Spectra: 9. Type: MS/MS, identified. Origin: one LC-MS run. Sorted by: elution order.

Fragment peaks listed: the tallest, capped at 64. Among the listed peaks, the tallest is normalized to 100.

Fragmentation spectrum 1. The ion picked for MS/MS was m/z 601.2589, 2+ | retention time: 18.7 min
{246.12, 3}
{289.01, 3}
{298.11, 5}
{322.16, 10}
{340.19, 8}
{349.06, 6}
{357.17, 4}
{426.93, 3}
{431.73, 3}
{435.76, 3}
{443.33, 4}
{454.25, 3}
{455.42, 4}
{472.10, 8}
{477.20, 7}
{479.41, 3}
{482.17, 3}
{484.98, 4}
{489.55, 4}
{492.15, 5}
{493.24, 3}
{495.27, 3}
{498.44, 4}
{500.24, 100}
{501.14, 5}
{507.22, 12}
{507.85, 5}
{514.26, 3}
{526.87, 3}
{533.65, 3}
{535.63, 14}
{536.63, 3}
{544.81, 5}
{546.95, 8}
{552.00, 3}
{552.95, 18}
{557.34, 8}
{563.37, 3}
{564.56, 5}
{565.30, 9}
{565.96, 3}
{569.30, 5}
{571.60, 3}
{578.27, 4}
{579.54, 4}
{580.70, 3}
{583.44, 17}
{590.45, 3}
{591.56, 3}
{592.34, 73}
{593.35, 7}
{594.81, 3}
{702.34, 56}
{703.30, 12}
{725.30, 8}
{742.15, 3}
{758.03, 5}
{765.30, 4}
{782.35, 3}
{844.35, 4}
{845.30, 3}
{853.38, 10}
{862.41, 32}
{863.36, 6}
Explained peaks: {"y_5": 477.20, "y_7 +PK": 702.34, "y_8 +C[Carbamidomethyl]": 862.41, "b_3 +SDH": 340.19, "b_6 +C[Carbamidomethyl]PK": 725.30, "b_7 +G": 782.35, "b_8 +A": 853.38, "b_9++ +C[Carbamidomethyl]": 507.22, "b_10++ +G": 535.63, "b_3-H2O": 322.16, "b_4-H2O": 482.17, "b_7-NH3": 765.30, "a_4": 472.10, "b_4 or y_9++": 500.24, "p-H2O++": 592.34, "y_7 iso1": 703.30, "y_8 iso1": 863.36}
Assignment: SDHC[Carbamidomethyl]PKGAC[Carbamidomethyl]GL - 99%
Mods: carbamidomethylation on C4 and carbamidomethylation on C9
Precursor error: +1.4 ppm
Neutral mass: 1200.503 Da
Order not shown by the fragments: S1-H3, P5-K6

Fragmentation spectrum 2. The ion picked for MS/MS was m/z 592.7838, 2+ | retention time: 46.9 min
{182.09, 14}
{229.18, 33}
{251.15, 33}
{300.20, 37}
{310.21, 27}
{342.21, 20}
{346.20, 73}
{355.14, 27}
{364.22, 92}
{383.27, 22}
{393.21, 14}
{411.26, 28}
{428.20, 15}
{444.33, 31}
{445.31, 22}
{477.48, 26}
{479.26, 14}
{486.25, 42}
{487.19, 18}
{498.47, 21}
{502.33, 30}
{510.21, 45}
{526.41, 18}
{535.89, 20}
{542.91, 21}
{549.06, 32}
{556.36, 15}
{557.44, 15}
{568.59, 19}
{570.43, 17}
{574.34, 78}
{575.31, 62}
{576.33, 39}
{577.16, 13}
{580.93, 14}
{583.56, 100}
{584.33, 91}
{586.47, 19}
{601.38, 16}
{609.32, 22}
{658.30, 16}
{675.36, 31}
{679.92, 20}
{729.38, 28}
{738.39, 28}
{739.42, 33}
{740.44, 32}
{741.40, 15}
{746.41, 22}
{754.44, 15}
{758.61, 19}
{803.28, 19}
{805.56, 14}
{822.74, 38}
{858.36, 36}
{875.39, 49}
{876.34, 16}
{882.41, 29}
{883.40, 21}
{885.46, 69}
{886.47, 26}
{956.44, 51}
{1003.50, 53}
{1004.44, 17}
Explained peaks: {"y_1 +Y": 182.09, "y_2 +K": 310.21, "y_4 +AE": 510.21, "y_5 +V": 609.32, "y_6 +E": 738.39, "y_7 +F": 885.46, "y_8 +A": 956.44, "y_9++ +N": 535.89, "b_2 +NN": 229.18, "b_3 +A": 300.20, "b_6 +FEV": 675.36, "b_7 +A": 746.41, "b_8 +E": 875.39, "b_9 +K": 1003.50, "b_6-NH3": 658.30, "b_7-NH3": 729.38, "p-H2O++": 583.56, "b_8 iso1": 876.34, "y_7 iso1": 886.47, "b_9 iso1": 1004.44}
Assignment: NNAFEVAEKY - 99%
Mods: none
Precursor error: +1.8 ppm
Neutral mass: 1183.553 Da
Order not shown by the fragments: none

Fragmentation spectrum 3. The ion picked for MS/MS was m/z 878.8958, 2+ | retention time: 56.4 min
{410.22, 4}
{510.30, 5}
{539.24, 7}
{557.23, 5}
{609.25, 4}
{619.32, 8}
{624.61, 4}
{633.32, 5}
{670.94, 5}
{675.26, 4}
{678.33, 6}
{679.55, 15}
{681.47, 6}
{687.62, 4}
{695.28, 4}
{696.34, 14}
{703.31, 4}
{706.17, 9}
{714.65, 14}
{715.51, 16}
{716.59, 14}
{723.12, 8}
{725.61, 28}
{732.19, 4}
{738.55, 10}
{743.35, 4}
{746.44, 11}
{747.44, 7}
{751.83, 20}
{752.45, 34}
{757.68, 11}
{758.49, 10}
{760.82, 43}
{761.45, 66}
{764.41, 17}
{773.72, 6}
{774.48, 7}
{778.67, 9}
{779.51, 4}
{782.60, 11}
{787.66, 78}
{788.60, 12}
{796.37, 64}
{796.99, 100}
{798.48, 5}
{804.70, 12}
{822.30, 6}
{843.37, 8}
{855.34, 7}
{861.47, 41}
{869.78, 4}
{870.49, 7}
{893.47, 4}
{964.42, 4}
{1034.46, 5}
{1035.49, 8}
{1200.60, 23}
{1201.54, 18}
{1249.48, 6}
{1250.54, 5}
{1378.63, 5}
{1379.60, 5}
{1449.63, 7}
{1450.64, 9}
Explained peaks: {"y_8": 822.30, "y_12": 1200.60, "b_4": 557.23, "b_7 +PGS": 798.48, "b_9 +HV": 1034.46, "b_11 +SQ": 1249.48, "b_12 +E": 1378.63, "b_13 +A": 1449.63, "b_13++": 725.61, "b_14++ +A": 760.82, "b_15++ +A": 796.37, "y_6-NH3": 619.32, "y_7-NH3": 706.17, "b_3-H2O": 410.22, "b_4-H2O": 539.24, "y_12 iso1": 1201.54, "b_11 iso1": 1250.54, "b_12 iso1": 1379.60}
Assignment: YYTEPGSHVSQEAAAF - 99%
Mods: none
Precursor error: +1.7 ppm
Neutral mass: 1755.777 Da
Order not shown by the fragments: Y1-E4, P5-S7, S10-Q11

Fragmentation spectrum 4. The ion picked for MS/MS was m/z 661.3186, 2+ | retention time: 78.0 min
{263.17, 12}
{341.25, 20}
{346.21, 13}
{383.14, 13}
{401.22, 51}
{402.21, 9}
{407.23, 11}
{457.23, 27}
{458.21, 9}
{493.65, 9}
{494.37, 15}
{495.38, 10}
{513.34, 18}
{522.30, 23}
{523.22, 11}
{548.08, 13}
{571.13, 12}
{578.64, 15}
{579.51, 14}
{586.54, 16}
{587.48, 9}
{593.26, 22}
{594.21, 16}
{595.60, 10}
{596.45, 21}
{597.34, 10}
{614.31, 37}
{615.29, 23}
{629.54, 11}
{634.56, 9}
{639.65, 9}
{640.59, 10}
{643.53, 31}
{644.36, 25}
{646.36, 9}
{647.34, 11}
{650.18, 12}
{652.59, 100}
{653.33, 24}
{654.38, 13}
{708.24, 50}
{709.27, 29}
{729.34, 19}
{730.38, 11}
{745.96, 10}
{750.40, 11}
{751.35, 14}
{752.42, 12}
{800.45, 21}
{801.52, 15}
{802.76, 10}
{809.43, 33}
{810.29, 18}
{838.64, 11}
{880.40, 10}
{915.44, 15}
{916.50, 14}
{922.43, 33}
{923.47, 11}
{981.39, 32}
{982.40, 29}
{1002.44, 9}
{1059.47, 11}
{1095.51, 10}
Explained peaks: {"y_2 +PF": 263.17, "y_4 +SG": 407.23, "y_5 +D": 522.30, "y_6 +A": 593.26, "y_7 +D": 708.24, "y_8 +T": 809.43, "y_9 +A": 880.40, "y_10 +T": 981.39, "b_3 +LQV": 341.25, "b_5 +TA": 513.34, "b_6 +T": 614.31, "b_7 +D": 729.34, "b_8 +A": 800.45, "b_9 +D": 915.44, "b_10 +S": 1002.44, "b_11 +G": 1059.47, "b_6-H2O": 596.45, "p-H2O++": 652.59, "y_5 iso1": 523.22, "y_7 iso1": 709.27, "b_7 iso1": 730.38, "y_8 iso1": 810.29}
Assignment: LQVTATDADSGPF - 99%
Mods: none
Precursor error: +2.2 ppm
Neutral mass: 1320.623 Da
Order not shown by the fragments: L1-V3, P12-F13

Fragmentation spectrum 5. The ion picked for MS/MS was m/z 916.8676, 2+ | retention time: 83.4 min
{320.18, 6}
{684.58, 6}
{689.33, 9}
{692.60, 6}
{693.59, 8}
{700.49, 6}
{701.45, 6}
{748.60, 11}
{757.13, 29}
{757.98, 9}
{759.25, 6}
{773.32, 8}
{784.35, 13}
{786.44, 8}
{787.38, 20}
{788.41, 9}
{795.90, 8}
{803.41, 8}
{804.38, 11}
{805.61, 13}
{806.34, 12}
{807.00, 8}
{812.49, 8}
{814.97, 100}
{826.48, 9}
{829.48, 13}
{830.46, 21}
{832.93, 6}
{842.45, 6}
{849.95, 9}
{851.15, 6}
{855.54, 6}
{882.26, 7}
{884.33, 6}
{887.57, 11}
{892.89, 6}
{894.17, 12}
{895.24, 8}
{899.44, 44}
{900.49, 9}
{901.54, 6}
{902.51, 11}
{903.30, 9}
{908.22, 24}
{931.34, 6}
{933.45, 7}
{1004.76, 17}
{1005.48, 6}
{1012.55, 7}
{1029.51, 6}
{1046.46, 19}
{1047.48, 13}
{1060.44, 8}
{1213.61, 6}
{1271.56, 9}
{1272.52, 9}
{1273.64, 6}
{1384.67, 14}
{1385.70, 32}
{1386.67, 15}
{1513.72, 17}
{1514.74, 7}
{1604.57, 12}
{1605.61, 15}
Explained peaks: {"y_7": 787.38, "y_8 +D": 902.51, "y_10 +GT": 1060.44, "b_6": 773.32, "b_7 +G": 830.46, "b_8 +T": 931.34, "b_9 +D": 1046.46, "b_14": 1604.57, "y_8-H2O": 884.33, "b_7-H2O": 812.49, "p-H2O++": 908.22, "y_7 iso1": 788.41, "b_9 iso1": 1047.48}
Assignment: DHDYLEGTDPDC[Carbamidomethyl]ADPL - 90%
Mods: carbamidomethylation on C12
Precursor error: -0.0 ppm
Neutral mass: 1831.721 Da
Order not shown by the fragments: D1-E6, P10-D14, P15-L16

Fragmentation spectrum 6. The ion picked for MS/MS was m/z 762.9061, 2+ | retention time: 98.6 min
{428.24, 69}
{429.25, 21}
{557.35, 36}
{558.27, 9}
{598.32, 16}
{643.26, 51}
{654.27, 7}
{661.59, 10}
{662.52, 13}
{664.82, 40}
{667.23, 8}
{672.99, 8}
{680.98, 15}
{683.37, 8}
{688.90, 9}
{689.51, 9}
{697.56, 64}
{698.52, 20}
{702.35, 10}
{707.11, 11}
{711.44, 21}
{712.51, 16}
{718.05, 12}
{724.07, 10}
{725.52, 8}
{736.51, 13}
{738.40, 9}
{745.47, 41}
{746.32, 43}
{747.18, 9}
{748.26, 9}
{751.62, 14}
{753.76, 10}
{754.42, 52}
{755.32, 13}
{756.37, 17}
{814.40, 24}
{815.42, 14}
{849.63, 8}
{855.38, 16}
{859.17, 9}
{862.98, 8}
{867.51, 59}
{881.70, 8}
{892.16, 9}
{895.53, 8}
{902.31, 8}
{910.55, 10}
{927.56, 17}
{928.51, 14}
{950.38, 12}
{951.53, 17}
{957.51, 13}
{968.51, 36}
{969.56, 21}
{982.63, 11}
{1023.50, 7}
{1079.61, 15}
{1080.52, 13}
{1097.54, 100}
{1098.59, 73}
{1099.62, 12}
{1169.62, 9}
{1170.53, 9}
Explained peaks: {"y_4": 428.24, "y_5 +E": 557.35, "y_8 +GSL": 814.40, "y_9 +L": 927.56, "y_12 +GGQ": 1169.62, "b_6": 598.32, "b_7 +L": 711.44, "b_9 +GS": 855.38, "b_10 +L": 968.51, "b_11 +E": 1097.54, "b_10-NH3": 951.53, "b_11-H2O": 1079.61, "p-H2O++": 753.76, "y_4 iso1": 429.25, "y_5 iso1": 558.27, "y_8 iso1": 815.42, "b_10 iso1": 969.56, "b_11 iso1": 1098.59}
Assignment: NLQGGQLGSLEPQAL - 90%
Mods: none
Precursor error: +2.1 ppm
Neutral mass: 1523.798 Da
Order not shown by the fragments: N1-Q3, G4-Q6, G8-S9, P12-L15

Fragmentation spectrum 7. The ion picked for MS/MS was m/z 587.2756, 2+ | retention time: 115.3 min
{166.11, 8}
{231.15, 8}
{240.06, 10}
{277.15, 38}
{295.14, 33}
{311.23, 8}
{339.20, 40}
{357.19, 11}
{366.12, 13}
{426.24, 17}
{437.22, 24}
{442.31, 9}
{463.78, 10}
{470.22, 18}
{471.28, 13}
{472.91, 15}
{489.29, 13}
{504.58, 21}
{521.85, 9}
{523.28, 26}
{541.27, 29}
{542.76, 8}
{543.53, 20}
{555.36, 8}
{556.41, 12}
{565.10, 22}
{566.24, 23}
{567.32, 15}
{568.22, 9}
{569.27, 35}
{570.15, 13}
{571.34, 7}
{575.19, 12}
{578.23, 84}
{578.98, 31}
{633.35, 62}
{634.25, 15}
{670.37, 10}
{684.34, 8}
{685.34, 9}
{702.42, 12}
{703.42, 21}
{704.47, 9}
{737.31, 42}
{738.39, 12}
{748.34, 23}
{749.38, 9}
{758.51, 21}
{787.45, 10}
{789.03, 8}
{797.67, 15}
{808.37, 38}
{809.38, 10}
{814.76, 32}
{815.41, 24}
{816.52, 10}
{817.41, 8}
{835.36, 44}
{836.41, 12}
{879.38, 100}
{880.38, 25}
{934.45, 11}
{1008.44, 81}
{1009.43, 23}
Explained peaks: {"y_1 +F": 166.11, "y_2 +E": 295.14, "y_3 +A": 366.12, "y_4 +A": 437.22, "y_6 +PV": 633.35, "y_7 +D": 748.34, "y_8 +S": 835.36, "y_9 +V": 934.45, "b_2 +[Gln->pyro-Glu]-QQ": 240.06, "b_3 +V": 339.20, "b_4 +S": 426.24, "b_5 +D": 541.27, "b_7 +PV": 737.31, "b_8 +A": 808.37, "b_9 +A": 879.38, "b_10 +E": 1008.44, "y_2-H2O": 277.15, "b_5-H2O": 523.28, "a_3": 311.23, "p-H2O++": 578.23, "y_6 iso1": 634.25, "b_7 iso1": 738.39, "y_7 iso1": 749.38, "b_8 iso1": 809.38, "y_8 iso1": 836.41, "b_9 iso1": 880.38, "b_10 iso1": 1009.43}
Assignment: [Gln->pyro-Glu]-QQVSDPVAAEF - 99%
Mods: cyclisation to pyroglutamate on the N-terminus
Precursor error: +1.4 ppm
Neutral mass: 1172.537 Da
Order not shown by the fragments: Q1-Q2, P6-V7

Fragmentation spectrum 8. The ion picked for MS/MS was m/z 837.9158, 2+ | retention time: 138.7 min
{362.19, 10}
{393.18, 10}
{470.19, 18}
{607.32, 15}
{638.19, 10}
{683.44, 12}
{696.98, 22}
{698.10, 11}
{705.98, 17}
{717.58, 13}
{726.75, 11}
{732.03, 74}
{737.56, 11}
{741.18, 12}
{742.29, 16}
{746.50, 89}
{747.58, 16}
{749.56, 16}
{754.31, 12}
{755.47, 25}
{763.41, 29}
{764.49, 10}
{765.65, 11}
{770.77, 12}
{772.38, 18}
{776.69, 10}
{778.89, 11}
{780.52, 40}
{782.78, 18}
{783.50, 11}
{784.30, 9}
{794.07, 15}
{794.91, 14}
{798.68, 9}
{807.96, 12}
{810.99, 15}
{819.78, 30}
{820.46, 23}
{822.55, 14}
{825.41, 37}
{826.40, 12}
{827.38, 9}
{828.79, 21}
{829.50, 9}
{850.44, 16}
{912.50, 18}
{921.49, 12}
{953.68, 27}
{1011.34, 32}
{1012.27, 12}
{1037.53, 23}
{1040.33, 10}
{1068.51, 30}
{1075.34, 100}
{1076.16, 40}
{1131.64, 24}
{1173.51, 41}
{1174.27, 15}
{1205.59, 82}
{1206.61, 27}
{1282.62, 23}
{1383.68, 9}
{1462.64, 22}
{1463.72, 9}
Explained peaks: {"y_3 +TSW": 393.18, "y_5 +TI": 607.32, "y_7 +GV": 763.41, "y_8 +S": 850.44, "y_9 +A": 921.49, "y_11 +PL": 1131.64, "b_7": 754.31, "b_8 +A": 825.41, "b_9 +S": 912.50, "b_11 +GV": 1068.51, "b_13 +TI": 1282.62, "b_14 +T": 1383.68, "p-H2O++": 828.79, "y_7 iso1": 764.49, "b_8 iso1": 826.40}
Assignment: EGIDEPLASGVTITSW - 99%
Mods: none
Precursor error: +1.3 ppm
Neutral mass: 1673.817 Da
Order not shown by the fragments: E1-E5, P6-L7, G10-V11, T12-I13, S15-W16

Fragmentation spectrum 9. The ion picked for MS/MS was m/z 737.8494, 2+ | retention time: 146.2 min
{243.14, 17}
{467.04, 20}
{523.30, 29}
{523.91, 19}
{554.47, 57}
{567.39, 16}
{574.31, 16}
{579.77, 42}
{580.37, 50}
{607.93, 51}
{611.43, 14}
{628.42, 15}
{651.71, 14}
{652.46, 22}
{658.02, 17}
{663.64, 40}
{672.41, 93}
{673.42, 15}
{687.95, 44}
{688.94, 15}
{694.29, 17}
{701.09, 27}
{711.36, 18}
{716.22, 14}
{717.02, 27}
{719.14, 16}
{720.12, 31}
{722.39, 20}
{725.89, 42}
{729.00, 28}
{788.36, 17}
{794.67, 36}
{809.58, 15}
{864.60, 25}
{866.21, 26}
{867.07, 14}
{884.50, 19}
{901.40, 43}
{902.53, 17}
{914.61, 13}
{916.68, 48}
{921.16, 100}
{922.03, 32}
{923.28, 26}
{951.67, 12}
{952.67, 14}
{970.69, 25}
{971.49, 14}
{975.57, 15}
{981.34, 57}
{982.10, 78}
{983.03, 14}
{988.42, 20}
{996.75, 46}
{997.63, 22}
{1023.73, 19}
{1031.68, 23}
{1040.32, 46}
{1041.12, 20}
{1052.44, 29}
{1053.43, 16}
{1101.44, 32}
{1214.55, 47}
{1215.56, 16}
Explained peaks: {"y_5": 574.31, "y_8 +NDL": 916.68, "b_8": 788.36, "b_9 +L": 901.40, "b_10 +S": 988.42, "b_11 +L": 1101.44, "b_12 +L": 1214.55, "y_2-H2O": 243.14, "p-H2O++": 729.00, "b_9 iso1": 902.53, "b_12 iso1": 1215.56}
Assignment: DADAGENDLSLLEL - 90%
Mods: none
Precursor error: +0.5 ppm
Neutral mass: 1473.684 Da
Order not shown by the fragments: D1-E6, N7-D8, E13-L14

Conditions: Sample source (organism): Homo sapiens. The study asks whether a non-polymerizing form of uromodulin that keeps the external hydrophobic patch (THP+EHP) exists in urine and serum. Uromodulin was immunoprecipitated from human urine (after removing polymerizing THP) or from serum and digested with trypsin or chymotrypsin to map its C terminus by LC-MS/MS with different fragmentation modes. Sample conditions: method: Orbitrap Fusion Lumos, chymotrypsin digest, CID. The enzyme used for digestion was chymotrypsin. The fragmentation method was CID. Fragment masses are of low resolution, good to about 0.5 m/z.